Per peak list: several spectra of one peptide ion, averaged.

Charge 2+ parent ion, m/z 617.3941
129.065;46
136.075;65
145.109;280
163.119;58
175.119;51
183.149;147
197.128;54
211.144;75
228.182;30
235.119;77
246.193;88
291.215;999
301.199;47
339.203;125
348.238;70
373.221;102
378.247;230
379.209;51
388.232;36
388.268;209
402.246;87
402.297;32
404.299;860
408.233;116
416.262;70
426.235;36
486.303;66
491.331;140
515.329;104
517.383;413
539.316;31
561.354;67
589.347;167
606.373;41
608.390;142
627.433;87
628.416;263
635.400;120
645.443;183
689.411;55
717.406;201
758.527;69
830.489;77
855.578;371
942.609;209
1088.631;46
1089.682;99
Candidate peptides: {"(itraq4)-FSPIQILK(itraq4)": "99%"}
Mods: an iTRAQ 4-plex tag on the N-terminus and an iTRAQ 4-plex tag on K8; Intensity explained: 70%; Bonds covered: 7 of 7; Residues whose order the peaks leave open: none
Identified fragments: 145.109 cleaved tag | 183.149 int(PI-CO) | 211.144 int(PI) | 291.215 y1+ | 339.203 int(PIQ) | 379.209 b2+ | 404.299 y2+ | 426.235 int(SPIQ) | 517.383 y3+ | 561.354 a4+ | 589.347 b4+ | 608.390 parent-H2O++ | 627.433 y4-H2O+ | 628.416 y4-NH3+ | 645.443 y4+ | 689.411 a5+ | 717.406 b5+ | 758.527 y5+ | 830.489 b6+ | 855.578 y6+ | 942.609 y7+

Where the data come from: The sample material stems from Plasmodium falciparum. Fragmentation = HCD.